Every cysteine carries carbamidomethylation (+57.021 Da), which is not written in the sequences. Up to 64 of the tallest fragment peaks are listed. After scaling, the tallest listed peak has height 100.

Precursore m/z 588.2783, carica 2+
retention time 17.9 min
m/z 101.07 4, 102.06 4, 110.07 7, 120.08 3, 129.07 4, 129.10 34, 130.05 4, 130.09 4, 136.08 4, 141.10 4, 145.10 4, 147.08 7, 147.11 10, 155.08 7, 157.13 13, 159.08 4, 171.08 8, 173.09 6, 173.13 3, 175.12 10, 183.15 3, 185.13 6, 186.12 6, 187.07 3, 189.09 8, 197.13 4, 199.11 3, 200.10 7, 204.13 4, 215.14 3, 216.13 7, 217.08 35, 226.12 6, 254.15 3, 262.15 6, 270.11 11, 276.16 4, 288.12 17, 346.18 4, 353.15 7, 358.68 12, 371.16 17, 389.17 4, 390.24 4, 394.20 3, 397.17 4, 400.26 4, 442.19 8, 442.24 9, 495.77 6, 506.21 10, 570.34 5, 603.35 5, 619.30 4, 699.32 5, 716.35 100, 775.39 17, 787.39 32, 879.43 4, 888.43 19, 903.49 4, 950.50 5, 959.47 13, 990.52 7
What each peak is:
m/z 145.10: internal-AT-CO
m/z 155.08: internal-AT-H2O
m/z 159.08: internal-DA-CO
m/z 173.09: internal-AT
m/z 175.12: y1
m/z 187.07: internal-DA
m/z 189.09: a2
m/z 217.08: b2
m/z 270.11: b3-H2O
m/z 288.12: b3
m/z 346.18: y3
m/z 358.68: y6++
m/z 371.16: b4-H2O
m/z 389.17: b4
m/z 394.20: y7++
m/z 442.19: b5-H2O
m/z 506.21: y4
m/z 619.30: y5
m/z 699.32: y6-NH3
m/z 716.35: y6
m/z 787.39: y7
m/z 888.43: y8
m/z 959.47: y9
Putative peptide: TDATAPICGNR
P(correct): 99%
Modifications: only the fixed ones
Theoretical neutral mass: 1174.5401 Da
Error: +1.7 ppm
Matched intensity: 57%
Cleavages seen: 8 of 10
Order taken from the database: T1-D2, G9-N10

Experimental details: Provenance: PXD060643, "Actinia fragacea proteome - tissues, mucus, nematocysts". Derived from Actinia fragacea. The sample: extract: SDT buffer protein extract, trypsin digest. For digestion, trypsin was used. Data were collected with HCD fragmentation on Q Exactive HF.